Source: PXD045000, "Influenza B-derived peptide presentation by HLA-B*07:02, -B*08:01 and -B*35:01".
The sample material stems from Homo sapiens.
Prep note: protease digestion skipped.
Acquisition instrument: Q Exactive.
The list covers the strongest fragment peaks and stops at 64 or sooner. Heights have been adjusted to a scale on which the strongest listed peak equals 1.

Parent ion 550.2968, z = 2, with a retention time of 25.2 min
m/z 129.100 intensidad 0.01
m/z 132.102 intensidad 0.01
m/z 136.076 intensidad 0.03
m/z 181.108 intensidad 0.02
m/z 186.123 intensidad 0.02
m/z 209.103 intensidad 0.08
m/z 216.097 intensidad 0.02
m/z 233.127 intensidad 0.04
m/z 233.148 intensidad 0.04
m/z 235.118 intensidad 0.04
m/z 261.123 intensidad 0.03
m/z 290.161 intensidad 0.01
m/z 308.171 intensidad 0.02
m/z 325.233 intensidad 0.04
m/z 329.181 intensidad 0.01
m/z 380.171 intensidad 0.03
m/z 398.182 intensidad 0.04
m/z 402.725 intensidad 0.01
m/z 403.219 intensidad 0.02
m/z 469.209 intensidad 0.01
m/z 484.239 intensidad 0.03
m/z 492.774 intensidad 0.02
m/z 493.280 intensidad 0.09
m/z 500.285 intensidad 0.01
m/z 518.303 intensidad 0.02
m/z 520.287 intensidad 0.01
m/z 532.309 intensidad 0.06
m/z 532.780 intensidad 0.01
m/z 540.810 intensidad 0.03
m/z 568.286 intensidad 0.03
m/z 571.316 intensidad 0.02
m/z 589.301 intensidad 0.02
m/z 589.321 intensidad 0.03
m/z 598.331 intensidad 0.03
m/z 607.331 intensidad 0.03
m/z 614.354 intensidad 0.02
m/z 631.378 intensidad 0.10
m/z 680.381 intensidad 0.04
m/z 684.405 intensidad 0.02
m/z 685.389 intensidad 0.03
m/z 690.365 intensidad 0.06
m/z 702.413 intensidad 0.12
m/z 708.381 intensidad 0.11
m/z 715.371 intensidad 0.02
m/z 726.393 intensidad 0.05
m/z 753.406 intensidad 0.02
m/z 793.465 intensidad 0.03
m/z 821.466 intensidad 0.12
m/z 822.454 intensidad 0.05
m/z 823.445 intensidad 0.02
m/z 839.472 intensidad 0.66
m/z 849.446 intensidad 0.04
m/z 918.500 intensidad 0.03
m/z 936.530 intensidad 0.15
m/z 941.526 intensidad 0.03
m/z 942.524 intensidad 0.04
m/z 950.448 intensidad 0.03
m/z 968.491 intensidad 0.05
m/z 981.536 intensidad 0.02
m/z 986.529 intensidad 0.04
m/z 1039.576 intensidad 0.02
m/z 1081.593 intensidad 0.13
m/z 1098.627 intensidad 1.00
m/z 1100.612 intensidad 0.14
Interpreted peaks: y8 = 839.47, y9 = 936.53, y8-H2O = 821.47, y7 = 702.41, y6 = 631.38, int(HA) = 209.10, y5 = 532.31, b9 = 968.49, y8-NH3 = 822.45, int(PH) = 235.12, b3 = 398.18, a2 = 233.13, y2 = 233.15, y7-NH3 = 685.39, b2 = 261.12, b3-H2O = 380.17, imm Y = 136.08, b5 = 568.29, int(HAV) = 308.17, b7 = 753.41, int(HA-CO) = 181.11, y6-NH3 = 614.35, int(GK) = 186.12, int(NT) = 216.10, y7-H2O = 684.41, y3-H2O = 329.18, y1 = 132.10
Likeliest peptide: YPHAVGKNTL
Confidence in the match: secure, 99%
Close rivals: none
Modifications: none; Monoisotopic mass: 1098.5822 Da; Share of listed intensity explained: 45%; Bonds covered: 8 of 9; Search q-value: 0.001; Organism: Homo sapiens; Neutral mass: 1098.579 Da; Stretches of unproven order: G6-K7